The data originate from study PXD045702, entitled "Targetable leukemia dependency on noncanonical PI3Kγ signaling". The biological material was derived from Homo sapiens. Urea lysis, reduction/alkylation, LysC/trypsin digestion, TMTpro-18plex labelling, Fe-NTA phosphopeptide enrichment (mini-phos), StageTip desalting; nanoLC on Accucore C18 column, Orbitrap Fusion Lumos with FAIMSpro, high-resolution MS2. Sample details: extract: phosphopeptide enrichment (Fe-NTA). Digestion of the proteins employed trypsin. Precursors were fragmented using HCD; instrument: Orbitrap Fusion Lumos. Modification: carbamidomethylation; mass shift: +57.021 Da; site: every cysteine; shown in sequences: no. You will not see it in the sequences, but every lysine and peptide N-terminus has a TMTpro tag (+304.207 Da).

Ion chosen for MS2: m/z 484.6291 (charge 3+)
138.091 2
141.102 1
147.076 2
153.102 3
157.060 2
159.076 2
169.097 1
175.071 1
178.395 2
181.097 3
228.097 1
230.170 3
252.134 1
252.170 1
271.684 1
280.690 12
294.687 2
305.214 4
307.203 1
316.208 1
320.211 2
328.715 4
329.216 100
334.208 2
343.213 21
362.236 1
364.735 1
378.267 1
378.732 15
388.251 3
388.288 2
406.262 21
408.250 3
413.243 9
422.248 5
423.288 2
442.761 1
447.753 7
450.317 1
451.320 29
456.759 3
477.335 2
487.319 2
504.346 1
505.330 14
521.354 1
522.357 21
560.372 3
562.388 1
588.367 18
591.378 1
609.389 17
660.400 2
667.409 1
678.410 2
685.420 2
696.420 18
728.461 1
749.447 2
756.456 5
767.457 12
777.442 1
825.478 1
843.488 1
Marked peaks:
451.320,y1
522.357,y2
609.389,y3
696.420,y4
767.457,y5
406.262,b1
505.330,b2
588.367,b3
685.420,b4
756.456,b5
843.488,b6
504.346,y2-H2O
591.378,y3-H2O
678.410,y4-H2O
749.447,y5-H2O
487.319,b2-H2O
667.409,b4-H2O
825.478,b6-H2O
378.267,a1
477.335,a2
560.372,a3
728.461,a5
141.102,internal PA-CO
147.076,internal SS-CO
153.102,internal T[-18.0106]P-CO
157.060,internal SS-H2O
159.076,internal AS
169.097,internal PA
175.071,internal SS
181.097,internal T[-18.0106]P
252.134,internal T[-18.0106]PA
305.214,cleaved tag
Peptide: TVT[-18.0106]PASSAK (high)
Mods: dehydration on T3 | Bond coverage: 8 of 8 | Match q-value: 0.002 | Source protein: Dihydropyrimidinase-related protein 2 (DPYSL2, Q16555) | Residues: 512-520 | Protein's organism: Homo sapiens | Order not fixed by the main ion series: none